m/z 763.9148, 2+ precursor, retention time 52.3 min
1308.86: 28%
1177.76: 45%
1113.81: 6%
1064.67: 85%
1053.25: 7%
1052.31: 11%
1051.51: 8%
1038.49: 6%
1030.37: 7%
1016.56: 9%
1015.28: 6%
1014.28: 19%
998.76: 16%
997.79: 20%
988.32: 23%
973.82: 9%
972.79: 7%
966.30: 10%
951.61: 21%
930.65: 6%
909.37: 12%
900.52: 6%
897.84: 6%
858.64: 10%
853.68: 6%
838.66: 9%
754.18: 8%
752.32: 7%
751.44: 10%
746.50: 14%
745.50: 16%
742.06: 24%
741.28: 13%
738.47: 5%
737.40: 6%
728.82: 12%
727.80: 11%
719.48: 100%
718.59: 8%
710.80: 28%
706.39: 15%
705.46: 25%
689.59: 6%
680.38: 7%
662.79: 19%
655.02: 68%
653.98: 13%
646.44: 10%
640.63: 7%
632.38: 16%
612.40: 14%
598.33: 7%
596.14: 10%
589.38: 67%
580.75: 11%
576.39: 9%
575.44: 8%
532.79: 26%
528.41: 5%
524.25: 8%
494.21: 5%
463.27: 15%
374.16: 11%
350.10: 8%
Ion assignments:
350.10,y_3
463.27,y_4
576.39,y_5
689.59,y_6
612.40,b_5
951.61,b_8
1064.67,b_9
1177.76,b_10
589.38,b_10(2+)
1308.86,b_11
655.02,b_11(2+)
719.48,b_12(2+)
Top candidate: RLLNDPQ(deam)LILMEA
Probability correct: 90%
Other candidates: RLLN(deam)DPQLILMEA, 5%
Monoisotopic mass: 1525.8174 Da
Mass error: -1.5 ppm
Matched intensity: 44%
Bonds covered: 7 of 12
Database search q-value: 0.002
Protein's organism: Bacillus subtilis
Neutral mass: 1525.815 Da
Order not shown by the fragments: R1-D5, P6-Q7

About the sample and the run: Organism(s): Bacillus subtilis subsp. subtilis str. 168. The sample: strain: 168 trp+; material: cells (intracellular proteins); extract: Lys-C digest; method: LTQ Orbitrap Elite, CID. The spectra were recorded with CID fragmentation. Fragment masses are of low resolution, good to about 0.5 m/z.